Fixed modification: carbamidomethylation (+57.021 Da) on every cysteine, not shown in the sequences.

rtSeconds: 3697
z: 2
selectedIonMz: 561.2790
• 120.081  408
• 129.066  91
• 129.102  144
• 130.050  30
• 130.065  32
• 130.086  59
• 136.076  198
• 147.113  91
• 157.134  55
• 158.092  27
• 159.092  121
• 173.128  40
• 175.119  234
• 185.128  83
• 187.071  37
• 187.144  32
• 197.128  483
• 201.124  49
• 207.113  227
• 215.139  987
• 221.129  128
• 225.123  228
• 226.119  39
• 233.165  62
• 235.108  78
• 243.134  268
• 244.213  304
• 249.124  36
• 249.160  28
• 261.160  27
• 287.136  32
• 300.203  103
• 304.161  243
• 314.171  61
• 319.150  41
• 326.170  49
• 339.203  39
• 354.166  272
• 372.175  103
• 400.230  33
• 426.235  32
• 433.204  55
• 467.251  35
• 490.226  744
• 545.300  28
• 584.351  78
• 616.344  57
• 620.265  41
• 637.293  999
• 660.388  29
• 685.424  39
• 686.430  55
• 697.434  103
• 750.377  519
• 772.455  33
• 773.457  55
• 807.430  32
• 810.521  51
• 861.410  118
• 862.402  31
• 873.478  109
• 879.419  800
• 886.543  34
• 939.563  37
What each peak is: 175.119 [y1 +R], 304.161 [y2 +E], 433.204 [y3 +E], 490.226 [y4 +G], 637.293 [y5 +F], 319.150 [y5++], 750.377 [y6 +L], 879.419 [y7 +E], 243.134 [b2 +EI], 372.175 [b3 +E], 158.092 [y1-NH3], 287.136 [y2-NH3], 620.265 [y5-NH3], 861.410 [y7-H2O], 225.123 [b2-H2O], 354.166 [b3-H2O], 467.251 [b4-H2O], 215.139 [a2], 187.071 [int(GE)], 233.165 [int(LF-CO)], 261.160 [int(LF)], 120.081 [imm. F]
Plausible peptides:
#1 EIELFGEER - 0.99
Elemental formula: C49H76N12O18 | Calculated monoisotopic mass: 1120.5401 Da | Error: +3.0 ppm | Share of listed intensity explained: 65% | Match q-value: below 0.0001 | Protein: Rap/Ran GTPase activating protein, putative (EHI_139960, C4M954)

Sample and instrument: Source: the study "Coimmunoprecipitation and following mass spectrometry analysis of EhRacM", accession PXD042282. The specimen is from Entamoeba histolytica HM-1:IMSS. Experimental condition: strain: HM-1:IMSS; material: trophozoites; genotype: HA-EhRacM overexpression; treatment: DSP crosslinking; medium: BIS medium; extract: anti-HA co-immunoprecipitation eluate. For digestion, trypsin was used. Acquisition was done on Orbitrap Fusion Lumos.